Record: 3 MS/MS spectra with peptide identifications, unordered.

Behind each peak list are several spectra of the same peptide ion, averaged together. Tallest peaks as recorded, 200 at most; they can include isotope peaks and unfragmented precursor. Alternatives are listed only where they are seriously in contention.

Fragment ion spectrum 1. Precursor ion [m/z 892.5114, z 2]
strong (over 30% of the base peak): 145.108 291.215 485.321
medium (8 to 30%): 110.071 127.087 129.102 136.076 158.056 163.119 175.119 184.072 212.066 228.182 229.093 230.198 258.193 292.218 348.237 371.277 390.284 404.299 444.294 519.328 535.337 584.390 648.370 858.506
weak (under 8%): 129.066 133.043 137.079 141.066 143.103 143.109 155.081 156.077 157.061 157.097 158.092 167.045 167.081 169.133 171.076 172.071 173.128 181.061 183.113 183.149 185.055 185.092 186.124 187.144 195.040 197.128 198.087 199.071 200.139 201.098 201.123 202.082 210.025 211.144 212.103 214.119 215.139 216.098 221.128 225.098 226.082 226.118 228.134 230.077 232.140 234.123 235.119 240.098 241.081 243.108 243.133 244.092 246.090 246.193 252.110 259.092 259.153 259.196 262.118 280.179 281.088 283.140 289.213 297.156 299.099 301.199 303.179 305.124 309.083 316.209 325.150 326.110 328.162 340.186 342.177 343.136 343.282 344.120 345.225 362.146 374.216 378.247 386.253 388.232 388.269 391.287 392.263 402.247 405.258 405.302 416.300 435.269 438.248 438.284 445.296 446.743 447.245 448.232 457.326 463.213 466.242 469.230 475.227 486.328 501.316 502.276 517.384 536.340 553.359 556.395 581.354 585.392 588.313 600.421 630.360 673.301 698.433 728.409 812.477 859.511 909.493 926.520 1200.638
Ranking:
1) [+144.1021]-LINVNNNPLEEVK[+144.1021] (prob. 0.99)
Calculated monoisotopic mass: 1783.0083 Da
Ion assignments: tag ion 145.108, a1 230.198, b1 258.193, b1 13C 259.196, y1 291.215, y1 13C 292.218, internal NVN 328.162, internal PLE 340.186, internal NNN 343.136, a2 343.282, b2 371.277, y2 390.284, y2 13C 391.287, a3 457.326, internal PLEE 469.230, b3 485.321, b3 13C 486.328, y3-H2O 501.316, y3 519.328, a4 556.395, b4 584.390, b4 13C 585.392, y4-H2O 630.360, y4 648.370, b5 698.433, b6 812.477, y6 858.506, y6 13C 859.511, b7-NH3 909.493, b7 926.520, y9 1200.638

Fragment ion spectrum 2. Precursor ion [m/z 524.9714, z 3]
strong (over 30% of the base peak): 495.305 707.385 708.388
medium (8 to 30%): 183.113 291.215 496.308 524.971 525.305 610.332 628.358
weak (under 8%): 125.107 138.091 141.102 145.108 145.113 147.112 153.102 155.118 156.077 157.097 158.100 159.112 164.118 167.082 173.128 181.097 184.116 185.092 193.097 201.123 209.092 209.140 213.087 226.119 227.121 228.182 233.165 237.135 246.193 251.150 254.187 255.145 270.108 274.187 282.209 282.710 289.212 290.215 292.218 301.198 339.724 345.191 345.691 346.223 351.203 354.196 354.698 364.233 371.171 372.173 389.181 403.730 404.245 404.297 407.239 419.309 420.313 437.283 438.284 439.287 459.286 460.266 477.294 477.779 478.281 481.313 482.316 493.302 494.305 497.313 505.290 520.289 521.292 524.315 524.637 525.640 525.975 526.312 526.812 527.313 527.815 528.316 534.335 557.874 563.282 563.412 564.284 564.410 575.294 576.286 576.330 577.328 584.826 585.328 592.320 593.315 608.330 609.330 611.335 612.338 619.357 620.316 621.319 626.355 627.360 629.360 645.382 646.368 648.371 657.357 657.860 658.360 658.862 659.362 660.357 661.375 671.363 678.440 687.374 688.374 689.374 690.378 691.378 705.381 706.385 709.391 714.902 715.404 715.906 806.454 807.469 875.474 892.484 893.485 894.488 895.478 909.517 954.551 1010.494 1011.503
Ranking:
1) [+144.1021]-LFDVFEDK[+144.1021]K[+144.1021] (prob. 0.90)
Calculated monoisotopic mass: 1571.8925 Da | Taxon: Plasmodium falciparum
Ion assignments: tag ion 145.108, y1-NH3 274.187, y2(2+) 282.209, y2(2+) 13C 282.710, y1 291.215, y1 13C 292.218, y3(2+) 339.724, y4(2+) 404.245, y5(2+) 477.779, y5(2+) 13C 478.281, b3 520.289, b3 13C 521.292, p(3+) 524.971, p(3+) 13C 525.305, p(3+) 13C2 525.640, p(3+) 13C3 525.975, y6(2+) 527.313, y6(2+) 13C 527.815, y6(2+) 13C2 528.316, y2 563.412, y2 13C 564.410, y7(2+) 584.826, y7(2+) 13C 585.328, b4 619.357, y8(2+) 658.360, y8(2+) 13C 658.862, y8(2+) 13C2 659.362, y3 678.440, y5 954.551, b7 1010.494, b7 13C 1011.503

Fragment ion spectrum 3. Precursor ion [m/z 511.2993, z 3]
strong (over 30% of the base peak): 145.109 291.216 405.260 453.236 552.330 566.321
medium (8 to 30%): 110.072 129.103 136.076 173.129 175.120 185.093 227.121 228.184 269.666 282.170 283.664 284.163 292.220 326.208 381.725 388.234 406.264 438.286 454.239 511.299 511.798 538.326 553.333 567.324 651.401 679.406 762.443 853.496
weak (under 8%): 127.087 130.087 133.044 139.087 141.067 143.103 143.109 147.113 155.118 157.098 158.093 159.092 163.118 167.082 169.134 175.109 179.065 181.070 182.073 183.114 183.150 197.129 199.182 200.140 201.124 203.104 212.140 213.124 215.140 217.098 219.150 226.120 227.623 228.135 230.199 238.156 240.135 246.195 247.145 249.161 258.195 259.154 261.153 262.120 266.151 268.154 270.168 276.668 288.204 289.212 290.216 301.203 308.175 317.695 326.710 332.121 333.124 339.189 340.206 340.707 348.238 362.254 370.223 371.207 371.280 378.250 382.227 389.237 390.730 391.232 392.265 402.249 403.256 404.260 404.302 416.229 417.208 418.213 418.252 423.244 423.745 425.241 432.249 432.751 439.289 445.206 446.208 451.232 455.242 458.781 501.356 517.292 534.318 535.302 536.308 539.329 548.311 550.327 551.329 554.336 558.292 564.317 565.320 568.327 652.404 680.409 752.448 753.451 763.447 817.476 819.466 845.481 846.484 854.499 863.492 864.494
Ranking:
1) [+144.1021]-HGNLITTVFNK[+144.1021] (prob. 0.99)
Calculated monoisotopic mass: 1530.8762 Da
Ion assignments: Imm-H 110.072, tag ion 145.109, internal TV-CO 173.129, internal TT-CO 175.109, internal TV-H2O 183.114, internal TT-H2O 185.093, internal IT-H2O 197.129, internal NL-CO 200.140, internal TV 201.124, internal TT 203.104, internal IT 215.140, internal VF-CO 219.150, b3(2+) 227.121, b3(2+) 13C 227.623, internal NL 228.135, internal VF 247.145, internal FN 262.120, y3-NH3(2+) 268.154, y3(2+) 276.668, b1 282.170, b4(2+) 283.664, b4(2+) 13C 284.163, y1 291.216, y1 13C 292.220, b2 339.189, b5(2+) 340.206, b5(2+) 13C 340.707, b6-H2O(2+) 381.725, b6-H2O(2+) 13C 382.227, y2-NH3 388.234, y2-NH3 13C 389.237, b6(2+) 390.730, b6(2+) 13C 391.232, y2 405.260, y2 13C 406.264, a3 425.241, b7-H2O(2+) 432.249, b7-H2O(2+) 13C 432.751, b3 453.236, b3 13C 454.239, b3 13C2 455.242, p(3+) 511.299, y3-H2O 534.318, y3-NH3 535.302, y3-NH3 13C 536.308, a4 538.326, a4 13C 539.329, b4-H2O 548.311, y3 552.330, y3 13C 553.333, y3 13C2 554.336, b4 566.321, b4 13C 567.324, b4 13C2 568.327, y4 651.401, y4 13C 652.404, b5 679.406, b5 13C 680.409, y5 752.448, y5 13C 753.451, b6-H2O 762.443, b6-H2O 13C 763.447, y6 853.496, y6 13C 854.499, b7-H2O 863.492, b7-H2O 13C 864.494

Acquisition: This one is from Plasmodium falciparum. Fragmentation mode: HCD.